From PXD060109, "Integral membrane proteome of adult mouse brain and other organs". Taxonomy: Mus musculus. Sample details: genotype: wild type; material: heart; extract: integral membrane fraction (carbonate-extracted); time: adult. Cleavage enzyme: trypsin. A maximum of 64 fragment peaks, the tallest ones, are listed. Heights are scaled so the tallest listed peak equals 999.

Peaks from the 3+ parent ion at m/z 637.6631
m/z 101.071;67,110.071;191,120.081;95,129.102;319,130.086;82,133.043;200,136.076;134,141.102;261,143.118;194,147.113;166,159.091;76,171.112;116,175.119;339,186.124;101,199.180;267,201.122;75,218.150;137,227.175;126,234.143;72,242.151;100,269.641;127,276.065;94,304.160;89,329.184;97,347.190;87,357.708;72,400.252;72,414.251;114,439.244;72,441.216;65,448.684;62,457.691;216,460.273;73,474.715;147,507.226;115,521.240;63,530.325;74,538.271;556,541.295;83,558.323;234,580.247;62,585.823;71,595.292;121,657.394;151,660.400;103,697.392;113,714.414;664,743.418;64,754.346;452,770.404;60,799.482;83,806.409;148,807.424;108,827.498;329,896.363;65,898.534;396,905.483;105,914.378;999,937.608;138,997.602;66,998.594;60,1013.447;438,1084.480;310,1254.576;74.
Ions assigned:
m/z 110.071: imm. H
m/z 133.043: imm. C(cam)
m/z 143.118: GL-CO internal
m/z 171.112: GL internal
m/z 175.119: y1
m/z 242.151: GLA internal
m/z 269.641: y4^2
m/z 276.065: C[Carbamidomethyl]D internal
m/z 304.160: y2
m/z 357.708: b7^2
m/z 414.251: b8^2
m/z 441.216: y3
m/z 448.684: y7-H2O^2
m/z 457.691: y7^2
m/z 507.226: y8^2
m/z 521.240: y4-NH3
m/z 530.325: a5
m/z 538.271: y4
m/z 541.295: b5-NH3
m/z 558.323: b5
m/z 657.394: b6
m/z 697.392: b7-NH3
m/z 714.414: b7
m/z 754.346: y6
m/z 827.498: b8
m/z 896.363: y7-H2O
m/z 898.534: b9
m/z 914.378: y7
m/z 997.602: b10
m/z 1013.447: y8
m/z 1084.480: y9
m/z 1254.576: y11
Top candidate: K[Carbamidomethyl]TTGLVGLAVC[Carbamidomethyl]DTPHER
Confidence: moderate
Alternative assignments: [Carbamidomethyl]-KTTGLVGLAVC[Carbamidomethyl]DTPHER (very low)
Neutral mass: 1909.967 Da